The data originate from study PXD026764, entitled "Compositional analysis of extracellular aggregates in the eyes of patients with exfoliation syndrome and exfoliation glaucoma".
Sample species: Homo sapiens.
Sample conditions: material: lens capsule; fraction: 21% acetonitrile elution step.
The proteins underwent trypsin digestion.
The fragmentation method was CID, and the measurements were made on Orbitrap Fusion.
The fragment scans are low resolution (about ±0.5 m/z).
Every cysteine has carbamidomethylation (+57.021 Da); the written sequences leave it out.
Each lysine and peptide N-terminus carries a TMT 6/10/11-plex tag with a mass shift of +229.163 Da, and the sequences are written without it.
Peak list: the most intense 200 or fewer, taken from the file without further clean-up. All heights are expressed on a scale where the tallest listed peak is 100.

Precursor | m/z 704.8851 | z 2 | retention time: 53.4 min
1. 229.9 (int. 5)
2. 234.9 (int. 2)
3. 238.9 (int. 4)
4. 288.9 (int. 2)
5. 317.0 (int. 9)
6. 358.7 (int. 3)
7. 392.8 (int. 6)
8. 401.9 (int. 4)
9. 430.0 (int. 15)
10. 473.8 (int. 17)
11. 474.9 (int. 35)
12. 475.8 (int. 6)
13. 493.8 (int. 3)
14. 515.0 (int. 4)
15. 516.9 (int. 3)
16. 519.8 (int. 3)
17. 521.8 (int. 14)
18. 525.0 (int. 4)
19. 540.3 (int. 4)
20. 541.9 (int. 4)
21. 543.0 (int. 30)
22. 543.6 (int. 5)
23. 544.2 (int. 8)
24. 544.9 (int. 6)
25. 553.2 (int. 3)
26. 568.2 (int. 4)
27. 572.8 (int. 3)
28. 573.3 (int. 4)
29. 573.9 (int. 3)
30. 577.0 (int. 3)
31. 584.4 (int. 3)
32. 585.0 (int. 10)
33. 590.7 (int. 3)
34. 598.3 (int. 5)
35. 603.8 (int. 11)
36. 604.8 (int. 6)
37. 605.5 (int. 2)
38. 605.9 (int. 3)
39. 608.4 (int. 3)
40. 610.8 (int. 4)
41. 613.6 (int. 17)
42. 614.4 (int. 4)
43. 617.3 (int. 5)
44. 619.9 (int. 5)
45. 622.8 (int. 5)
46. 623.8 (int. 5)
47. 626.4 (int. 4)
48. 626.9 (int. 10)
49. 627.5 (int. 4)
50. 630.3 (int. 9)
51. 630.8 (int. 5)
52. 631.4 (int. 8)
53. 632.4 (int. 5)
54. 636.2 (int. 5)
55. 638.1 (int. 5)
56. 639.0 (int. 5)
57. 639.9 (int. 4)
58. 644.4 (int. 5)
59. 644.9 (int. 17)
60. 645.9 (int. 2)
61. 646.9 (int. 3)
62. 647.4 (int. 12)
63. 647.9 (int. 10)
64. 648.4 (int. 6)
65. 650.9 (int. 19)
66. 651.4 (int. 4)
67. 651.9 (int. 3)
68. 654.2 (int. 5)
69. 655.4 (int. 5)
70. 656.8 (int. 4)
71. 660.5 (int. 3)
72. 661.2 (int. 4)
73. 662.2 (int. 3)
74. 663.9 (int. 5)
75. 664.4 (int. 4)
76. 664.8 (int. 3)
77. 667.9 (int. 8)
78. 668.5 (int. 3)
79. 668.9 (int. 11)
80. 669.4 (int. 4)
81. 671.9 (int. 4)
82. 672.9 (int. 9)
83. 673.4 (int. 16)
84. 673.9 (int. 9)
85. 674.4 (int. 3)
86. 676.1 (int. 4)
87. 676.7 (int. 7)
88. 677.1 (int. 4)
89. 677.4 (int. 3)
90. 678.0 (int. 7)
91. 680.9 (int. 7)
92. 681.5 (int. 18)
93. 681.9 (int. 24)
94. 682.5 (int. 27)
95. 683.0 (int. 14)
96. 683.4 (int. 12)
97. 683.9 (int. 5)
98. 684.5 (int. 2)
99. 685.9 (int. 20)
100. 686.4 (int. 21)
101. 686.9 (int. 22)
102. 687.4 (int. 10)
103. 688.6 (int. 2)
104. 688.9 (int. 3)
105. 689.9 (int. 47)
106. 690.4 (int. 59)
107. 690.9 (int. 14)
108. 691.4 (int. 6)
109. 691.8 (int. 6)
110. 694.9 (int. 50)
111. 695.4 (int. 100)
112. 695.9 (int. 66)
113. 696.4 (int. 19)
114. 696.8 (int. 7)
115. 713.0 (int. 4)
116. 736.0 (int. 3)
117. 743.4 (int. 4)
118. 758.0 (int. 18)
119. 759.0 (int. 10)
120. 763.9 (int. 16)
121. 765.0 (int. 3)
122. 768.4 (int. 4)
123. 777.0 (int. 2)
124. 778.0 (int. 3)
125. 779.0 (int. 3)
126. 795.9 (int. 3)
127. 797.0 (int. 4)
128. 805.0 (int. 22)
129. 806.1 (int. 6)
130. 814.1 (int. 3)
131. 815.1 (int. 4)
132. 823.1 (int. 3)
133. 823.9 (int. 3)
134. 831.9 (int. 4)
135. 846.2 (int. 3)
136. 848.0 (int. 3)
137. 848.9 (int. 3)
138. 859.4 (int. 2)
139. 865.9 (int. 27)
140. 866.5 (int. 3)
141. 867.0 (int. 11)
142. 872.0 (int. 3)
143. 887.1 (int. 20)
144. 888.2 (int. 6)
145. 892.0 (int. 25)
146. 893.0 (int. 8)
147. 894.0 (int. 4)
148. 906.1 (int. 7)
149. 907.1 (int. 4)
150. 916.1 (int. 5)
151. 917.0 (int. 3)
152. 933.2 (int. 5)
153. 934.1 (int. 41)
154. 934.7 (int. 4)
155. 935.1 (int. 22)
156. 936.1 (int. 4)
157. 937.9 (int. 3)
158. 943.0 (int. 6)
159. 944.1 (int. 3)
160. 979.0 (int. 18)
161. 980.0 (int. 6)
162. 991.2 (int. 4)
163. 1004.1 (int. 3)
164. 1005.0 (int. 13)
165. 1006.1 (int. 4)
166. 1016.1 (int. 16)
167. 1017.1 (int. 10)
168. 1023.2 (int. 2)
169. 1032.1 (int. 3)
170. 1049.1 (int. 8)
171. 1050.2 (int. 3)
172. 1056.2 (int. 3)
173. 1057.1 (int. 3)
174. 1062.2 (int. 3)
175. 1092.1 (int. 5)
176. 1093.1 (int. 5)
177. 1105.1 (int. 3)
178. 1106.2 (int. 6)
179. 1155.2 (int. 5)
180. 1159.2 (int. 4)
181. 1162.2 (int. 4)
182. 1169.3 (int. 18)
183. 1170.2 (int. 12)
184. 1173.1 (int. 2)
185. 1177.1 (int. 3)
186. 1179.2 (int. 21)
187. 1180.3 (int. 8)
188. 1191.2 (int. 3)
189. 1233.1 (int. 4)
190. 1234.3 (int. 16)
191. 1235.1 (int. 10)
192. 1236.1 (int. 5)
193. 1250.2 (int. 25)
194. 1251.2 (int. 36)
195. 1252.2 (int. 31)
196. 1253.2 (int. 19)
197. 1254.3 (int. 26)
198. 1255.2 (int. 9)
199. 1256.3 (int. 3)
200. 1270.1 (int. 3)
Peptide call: YEELQITAGR [0.45]
Identified fragments: 392.8 -> b1 | 521.8 -> b2 | 644.9 -> y6 | 645.9 -> y6 iso1 | 650.9 -> b3 | 695.4 -> parent-H2O^2+ | 758.0 -> y7 | 759.0 -> y7 iso1 | 763.9 -> b4 | 765.0 -> b4 iso1 | 887.1 -> y8 | 888.2 -> y8 iso1 | 892.0 -> b5 | 893.0 -> b5 iso1 | 1016.1 -> y9 | 1017.1 -> y9 iso1 | 1106.2 -> b7 | 1234.3 -> b9 | 1235.1 -> b9 iso1